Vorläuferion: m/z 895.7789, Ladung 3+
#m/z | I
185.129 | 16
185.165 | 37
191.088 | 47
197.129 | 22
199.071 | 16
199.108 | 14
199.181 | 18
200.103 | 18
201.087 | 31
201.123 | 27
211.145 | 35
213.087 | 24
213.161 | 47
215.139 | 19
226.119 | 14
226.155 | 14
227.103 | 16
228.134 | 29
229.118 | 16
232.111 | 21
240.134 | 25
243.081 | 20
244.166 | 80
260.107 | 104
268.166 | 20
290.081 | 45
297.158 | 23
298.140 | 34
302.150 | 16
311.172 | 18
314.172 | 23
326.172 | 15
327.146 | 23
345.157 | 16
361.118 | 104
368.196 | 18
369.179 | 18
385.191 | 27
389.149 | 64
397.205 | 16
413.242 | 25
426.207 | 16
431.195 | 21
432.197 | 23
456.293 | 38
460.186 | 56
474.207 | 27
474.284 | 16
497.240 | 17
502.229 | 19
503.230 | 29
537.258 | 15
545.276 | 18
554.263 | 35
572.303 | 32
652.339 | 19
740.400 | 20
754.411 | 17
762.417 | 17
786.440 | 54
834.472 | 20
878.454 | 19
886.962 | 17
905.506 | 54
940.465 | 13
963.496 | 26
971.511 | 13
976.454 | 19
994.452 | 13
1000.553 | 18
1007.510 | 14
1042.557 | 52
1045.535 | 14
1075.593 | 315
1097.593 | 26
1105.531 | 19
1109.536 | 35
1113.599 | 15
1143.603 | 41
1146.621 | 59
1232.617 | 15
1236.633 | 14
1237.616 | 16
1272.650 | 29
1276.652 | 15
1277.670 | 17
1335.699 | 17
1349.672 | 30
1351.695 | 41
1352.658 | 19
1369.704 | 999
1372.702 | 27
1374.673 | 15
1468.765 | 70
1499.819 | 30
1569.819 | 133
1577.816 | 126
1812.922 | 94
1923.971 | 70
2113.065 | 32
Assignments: [(185.129, "internal AL"), (197.129, "internal VP"), (199.108, "internal PE-CO"), (200.103, "internal AQ"), (201.087, "internal EA"), (201.123, "internal TV"), (215.139, "internal LT"), (227.103, "internal PE"), (232.111, "a2"), (260.107, "b2"), (290.081, "internal C[+57.0215]E"), (314.172, "internal EAL"), (326.172, "internal VPE"), (327.146, "internal GWT-H2O"), (345.157, "internal GWT"), (361.118, "internal C[+57.0215]EA"), (389.149, "b3"), (460.186, "b4"), (474.284, "y3"), (572.303, "y9²⁺"), (878.454, "y14²⁺"), (905.506, "y7"), (1042.557, "y8"), (1143.603, "y9"), (1272.650, "y10"), (1351.695, "y11-H2O"), (1369.704, "y11"), (1468.765, "y12"), (1569.819, "y13"), (1812.922, "y15"), (2113.065, "y18")]
Suggested sequence: VC[+57.0215]EALTAQGWTVPETHANFVWLR
Confidence: 0.99
Also possible: none found
Precursor mass error: -0.8 ppm
Explained intensity: 52%
Taxon: Streptomyces rimosus
Order not fixed by the main ion series: V1-C2, T6-Q8, A17-V20, W21-R23

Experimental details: Sample species: Streptomyces rimosus subsp. rimosus. Conditions of this sample: material: cells. The sample was digested using trypsin. The instrument was Q Exactive HF. Note that fragments of known charge are reported as if singly charged.